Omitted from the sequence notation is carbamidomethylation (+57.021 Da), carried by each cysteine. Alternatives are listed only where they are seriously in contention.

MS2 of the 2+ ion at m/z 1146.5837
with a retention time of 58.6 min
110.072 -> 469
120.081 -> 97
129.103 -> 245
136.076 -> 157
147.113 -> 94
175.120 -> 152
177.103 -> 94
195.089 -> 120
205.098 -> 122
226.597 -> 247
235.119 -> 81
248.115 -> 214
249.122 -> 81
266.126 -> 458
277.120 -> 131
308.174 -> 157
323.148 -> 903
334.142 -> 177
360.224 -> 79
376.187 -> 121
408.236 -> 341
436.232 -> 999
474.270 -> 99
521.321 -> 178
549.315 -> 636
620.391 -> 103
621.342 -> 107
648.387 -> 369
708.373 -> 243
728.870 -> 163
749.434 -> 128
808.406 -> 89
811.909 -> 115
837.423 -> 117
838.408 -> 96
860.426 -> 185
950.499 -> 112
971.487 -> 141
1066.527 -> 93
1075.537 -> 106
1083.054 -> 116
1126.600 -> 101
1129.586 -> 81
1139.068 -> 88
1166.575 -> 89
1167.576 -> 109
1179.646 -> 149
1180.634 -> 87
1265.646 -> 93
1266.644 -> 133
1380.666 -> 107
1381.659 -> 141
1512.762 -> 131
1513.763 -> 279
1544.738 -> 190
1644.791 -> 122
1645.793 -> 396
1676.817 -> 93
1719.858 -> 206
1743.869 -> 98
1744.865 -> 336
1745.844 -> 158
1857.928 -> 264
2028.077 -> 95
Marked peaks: y1 147.113; y3 360.224; y4 474.270; y5 621.342; y6 708.373; y7 837.423; y8 950.499; y10 1166.575; y11 1265.646; y12 1380.666; y14 1644.791; y15 1743.869; b3 266.126; b4 323.148; b5 436.232; b6 549.315; b7 648.387; b8 749.434; b11 1126.600; y1-H2O 129.103; b3-H2O 248.115; a5 408.236; a6 521.321; a7 620.391; internal-HG 195.089; internal-HGI 308.174; imm H 110.072; imm F 120.081; imm Y 136.076; y10 isotope 1167.576; y11 isotope 1266.644; y12 isotope 1381.659
Ranked matches:
1. GAHGIIVTYDVTDLESFNNVK (prob. 99%)
Modifications: none
Chemical formula: C102H158N26O34
Mass error: +4.1 ppm
Matched intensity: 60%
Measured neutral mass: 2291.153 Da
Residues the ladder does not order: G1-H3, T12-D13, N19-V20

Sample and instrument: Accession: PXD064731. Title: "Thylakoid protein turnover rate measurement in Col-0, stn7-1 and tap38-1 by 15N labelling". Organism: Arabidopsis thaliana. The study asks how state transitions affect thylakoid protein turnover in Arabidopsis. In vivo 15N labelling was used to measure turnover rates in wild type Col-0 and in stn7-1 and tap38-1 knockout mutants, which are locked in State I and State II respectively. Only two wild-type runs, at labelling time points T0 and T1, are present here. The sample: strain: Col-0; genotype: wild type; treatment: 15N metabolic labelling. The sample was digested using trypsin. Measured on Orbitrap Exploris 240 (HCD).